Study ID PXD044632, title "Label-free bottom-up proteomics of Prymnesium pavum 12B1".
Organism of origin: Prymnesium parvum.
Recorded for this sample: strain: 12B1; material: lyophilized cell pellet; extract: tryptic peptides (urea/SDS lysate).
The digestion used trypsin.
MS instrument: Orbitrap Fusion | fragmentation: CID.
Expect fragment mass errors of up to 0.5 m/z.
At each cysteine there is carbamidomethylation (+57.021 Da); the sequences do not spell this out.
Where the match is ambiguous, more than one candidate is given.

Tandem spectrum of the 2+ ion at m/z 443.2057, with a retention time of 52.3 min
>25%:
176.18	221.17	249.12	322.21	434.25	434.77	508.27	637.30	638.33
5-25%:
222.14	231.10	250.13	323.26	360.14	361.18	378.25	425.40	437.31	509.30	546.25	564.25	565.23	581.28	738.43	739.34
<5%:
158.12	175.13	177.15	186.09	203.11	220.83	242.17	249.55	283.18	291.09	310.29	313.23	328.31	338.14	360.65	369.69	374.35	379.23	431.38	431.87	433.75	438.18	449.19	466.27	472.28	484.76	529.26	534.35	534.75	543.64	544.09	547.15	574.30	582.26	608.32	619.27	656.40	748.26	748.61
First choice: FTEADFR, 0.99
Calculated mass: 884.4028 Da | Precursor error: -6.8 ppm | Explained intensity: 69% | Species: Prymnesium parvum | Neutral mass: 884.397 Da | Residues the ladder does not order: none
Fragment matches: 158.12 y1-NH3; 175.13 y1; 221.17 a2; 231.10 b2-H2O; 249.12 b2; 322.21 y2; 360.14 b3-H2O; 369.69 y6(2+); 378.25 b3; 379.23 b3 M+1; 434.25 p-H2O(2+); 437.31 y3; 438.18 y3 M+1; 449.19 b4; 508.27 y4; 509.30 y4 M+1; 546.25 b5-H2O; 547.15 b5-H2O M+1; 564.25 b5; 619.27 y5-H2O; 637.30 y5; 638.33 y5 M+1; 738.43 y6; 739.34 y6 M+1